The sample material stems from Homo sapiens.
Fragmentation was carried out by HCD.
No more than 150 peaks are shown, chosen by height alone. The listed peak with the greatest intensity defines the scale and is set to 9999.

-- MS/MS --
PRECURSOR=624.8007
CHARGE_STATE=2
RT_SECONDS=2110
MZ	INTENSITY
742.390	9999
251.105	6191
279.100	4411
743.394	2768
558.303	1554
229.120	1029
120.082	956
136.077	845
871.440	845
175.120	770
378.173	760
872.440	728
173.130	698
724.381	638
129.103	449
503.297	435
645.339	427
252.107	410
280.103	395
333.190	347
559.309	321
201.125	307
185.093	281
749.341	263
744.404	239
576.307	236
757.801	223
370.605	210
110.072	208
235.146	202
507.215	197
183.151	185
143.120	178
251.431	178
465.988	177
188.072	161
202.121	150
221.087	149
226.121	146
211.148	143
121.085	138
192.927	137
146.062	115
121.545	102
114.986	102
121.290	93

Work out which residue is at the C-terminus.
Arginine (R)

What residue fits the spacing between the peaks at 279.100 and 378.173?
Between the peaks lies a gap of 99.073, matching valine (V), for which the residue mass is 99.068.

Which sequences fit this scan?
DYVEPSPQGTR - confident, 99%

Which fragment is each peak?
y7 742.390
a2 251.105
b2 279.100
y7 isotope 743.394
y5 558.303
int. VE 229.120
immonium Y 136.077
y8 871.440
y1 175.120
b3 378.173
y8 isotope 872.440
y7-H2O 724.381
y6 645.339
a2 isotope 252.107
b2 isotope 280.103
y3 333.190
y5 isotope 559.309
int. VE-CO 201.125
int. PS 185.093
b4 507.215
int. PQ 226.121

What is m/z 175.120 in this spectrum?
Peak at m/z 175.120, assigned y1: the last residue (R), charge 1+.

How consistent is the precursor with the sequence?
The computed m/z is 624.7964; the error is therefore +6.9 ppm.

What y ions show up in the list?
y1, y3, y5, y6, y7 and y8.